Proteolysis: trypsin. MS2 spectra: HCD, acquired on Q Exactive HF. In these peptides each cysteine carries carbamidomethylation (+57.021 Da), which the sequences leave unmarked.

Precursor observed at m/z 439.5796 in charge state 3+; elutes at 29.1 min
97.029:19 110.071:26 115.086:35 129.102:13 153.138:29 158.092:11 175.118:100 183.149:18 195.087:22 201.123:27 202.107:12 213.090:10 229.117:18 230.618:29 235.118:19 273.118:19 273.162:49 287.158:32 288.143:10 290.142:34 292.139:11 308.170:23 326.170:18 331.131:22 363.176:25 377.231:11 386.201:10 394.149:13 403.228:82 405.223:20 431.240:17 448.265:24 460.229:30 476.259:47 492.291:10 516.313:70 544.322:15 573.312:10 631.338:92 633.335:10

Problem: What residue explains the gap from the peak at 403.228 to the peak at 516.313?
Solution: The residue mass of leucine or isoleucine (L/I) is 113.084, which matches the gap of 113.085.

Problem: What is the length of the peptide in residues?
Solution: Residues: 12.

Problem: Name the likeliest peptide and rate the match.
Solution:
#1 APHGIPLDLLDR (0.90)

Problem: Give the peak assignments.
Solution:
y1 175.118
y2 290.142
y3 403.228
y4 516.313
y5 631.338
b4 363.176
b5 476.259
b6 573.312
b6++ 287.158
y1-NH3 158.092
y2-NH3 273.118
y3-NH3 386.201
b3-H2O 288.143
a5 448.265
int. HG 195.087
int. LD-CO 201.123
int. LD 229.117
int. PH 235.118
int. PHG 292.139
int. HGI 308.170
int. PLD 326.170
int. PHGI 405.223
H immonium 110.071